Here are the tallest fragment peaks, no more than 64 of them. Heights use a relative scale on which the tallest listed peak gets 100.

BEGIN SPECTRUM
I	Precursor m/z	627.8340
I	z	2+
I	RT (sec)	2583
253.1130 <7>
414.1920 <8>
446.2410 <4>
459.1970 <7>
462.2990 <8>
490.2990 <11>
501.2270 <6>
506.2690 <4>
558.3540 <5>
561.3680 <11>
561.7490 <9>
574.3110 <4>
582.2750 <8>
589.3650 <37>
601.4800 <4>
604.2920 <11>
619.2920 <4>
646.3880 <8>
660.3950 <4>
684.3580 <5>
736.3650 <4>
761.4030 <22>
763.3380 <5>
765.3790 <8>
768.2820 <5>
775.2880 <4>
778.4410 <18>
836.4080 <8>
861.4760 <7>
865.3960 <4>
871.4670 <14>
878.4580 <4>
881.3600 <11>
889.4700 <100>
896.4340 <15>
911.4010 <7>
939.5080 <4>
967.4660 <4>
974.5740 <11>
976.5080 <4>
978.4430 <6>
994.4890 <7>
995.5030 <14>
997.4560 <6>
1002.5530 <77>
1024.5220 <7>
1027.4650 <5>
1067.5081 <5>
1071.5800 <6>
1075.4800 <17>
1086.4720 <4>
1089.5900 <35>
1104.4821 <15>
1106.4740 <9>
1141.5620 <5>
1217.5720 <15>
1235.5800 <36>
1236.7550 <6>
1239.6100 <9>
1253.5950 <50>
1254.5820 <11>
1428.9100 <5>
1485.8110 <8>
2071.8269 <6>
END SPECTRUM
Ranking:
* KTFIVGDQISF (99%)
Modifications: none
Error: -9.7 ppm
Explained intensity: 46%
Cleavages seen: 8 of 10
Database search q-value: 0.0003
Species: Homo sapiens
Observed mass: 1253.653 Da
Peak labels: 253.1130 = y2 +SF, 765.3790 = y7, 878.4580 = y8 +I, 490.2990 = b4, 589.3650 = b5 +V, 646.3880 = b6 +G, 761.4030 = b7 +D, 889.4700 = b8 +Q, 1002.5530 = b9 +I, 1089.5900 = b10 +S, 871.4670 = b8-H2O, 1071.5800 = b10-H2O, 462.2990 = a4, 561.3680 = a5, 861.4760 = a8, 414.1920 = int GDQI

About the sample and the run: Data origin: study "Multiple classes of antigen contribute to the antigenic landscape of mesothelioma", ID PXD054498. The sample was sourced from Homo sapiens. A protease was not used on the sample before the peptides were measured. Spectra were acquired on Bruker Daltonics timsTOF series.